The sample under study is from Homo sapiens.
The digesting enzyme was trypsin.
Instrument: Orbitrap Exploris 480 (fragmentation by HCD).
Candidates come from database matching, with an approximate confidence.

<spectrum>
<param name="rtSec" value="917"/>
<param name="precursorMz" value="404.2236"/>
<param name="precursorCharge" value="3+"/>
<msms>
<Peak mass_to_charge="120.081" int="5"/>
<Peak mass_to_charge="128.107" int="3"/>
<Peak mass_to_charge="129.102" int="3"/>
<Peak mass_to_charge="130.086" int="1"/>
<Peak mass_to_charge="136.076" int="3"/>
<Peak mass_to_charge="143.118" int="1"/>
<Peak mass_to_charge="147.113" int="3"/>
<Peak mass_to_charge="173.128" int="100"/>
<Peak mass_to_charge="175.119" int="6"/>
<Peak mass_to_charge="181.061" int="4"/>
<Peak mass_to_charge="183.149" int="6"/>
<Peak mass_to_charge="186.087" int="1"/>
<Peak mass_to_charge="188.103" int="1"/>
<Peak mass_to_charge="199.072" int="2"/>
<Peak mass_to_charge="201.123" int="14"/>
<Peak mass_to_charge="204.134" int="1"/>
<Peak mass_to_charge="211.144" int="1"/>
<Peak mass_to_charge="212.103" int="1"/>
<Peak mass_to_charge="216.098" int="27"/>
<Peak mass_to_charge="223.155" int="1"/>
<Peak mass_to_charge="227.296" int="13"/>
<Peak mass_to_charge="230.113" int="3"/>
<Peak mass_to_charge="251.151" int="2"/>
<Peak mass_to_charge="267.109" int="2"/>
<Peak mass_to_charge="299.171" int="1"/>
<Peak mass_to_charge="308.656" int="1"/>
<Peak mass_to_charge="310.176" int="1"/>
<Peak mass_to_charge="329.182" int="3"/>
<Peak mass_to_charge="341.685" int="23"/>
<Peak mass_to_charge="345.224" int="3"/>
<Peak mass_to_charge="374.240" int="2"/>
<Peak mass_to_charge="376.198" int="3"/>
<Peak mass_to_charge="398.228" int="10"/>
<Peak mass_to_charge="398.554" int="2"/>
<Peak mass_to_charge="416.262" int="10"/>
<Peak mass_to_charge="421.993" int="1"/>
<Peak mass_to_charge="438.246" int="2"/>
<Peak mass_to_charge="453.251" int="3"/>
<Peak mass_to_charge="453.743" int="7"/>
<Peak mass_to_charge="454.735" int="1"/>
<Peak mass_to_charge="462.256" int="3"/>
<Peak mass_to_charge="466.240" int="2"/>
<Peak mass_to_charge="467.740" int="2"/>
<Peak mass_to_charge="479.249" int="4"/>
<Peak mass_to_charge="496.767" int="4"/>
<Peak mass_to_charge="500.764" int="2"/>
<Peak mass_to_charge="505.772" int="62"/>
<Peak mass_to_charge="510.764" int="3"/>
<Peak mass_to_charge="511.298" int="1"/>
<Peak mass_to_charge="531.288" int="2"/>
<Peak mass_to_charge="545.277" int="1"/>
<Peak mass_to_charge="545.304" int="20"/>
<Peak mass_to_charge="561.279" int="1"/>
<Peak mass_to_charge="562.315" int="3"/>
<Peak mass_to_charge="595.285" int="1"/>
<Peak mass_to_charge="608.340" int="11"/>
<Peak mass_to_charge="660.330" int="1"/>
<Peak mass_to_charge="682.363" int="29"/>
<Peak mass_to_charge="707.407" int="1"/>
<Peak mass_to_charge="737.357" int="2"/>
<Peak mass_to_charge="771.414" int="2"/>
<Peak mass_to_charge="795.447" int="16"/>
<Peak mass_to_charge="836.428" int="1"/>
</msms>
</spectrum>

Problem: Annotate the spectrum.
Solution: a2 (173.13); y1 (175.12); int(SQ-CO) (188.10); b2 (201.12); int(SQ) (216.10); int(IH-CO) (223.16); int(IH) (251.15); int(HE) (267.11); int(LSQ) (329.18); y6(2+) (341.69); y3 (345.22); y7(2+) (398.23); y4 (416.26); y8-H2O(2+) (453.25); y8-NH3(2+) (453.74); y8(2+) (462.26); int(SQIH) (466.24); y9-H2O(2+) (496.77); y9(2+) (505.77); y5 (545.30); y10(2+) (562.32); y6 (682.36); y7 (795.45)

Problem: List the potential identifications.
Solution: SLSQIHEAAVR - very strong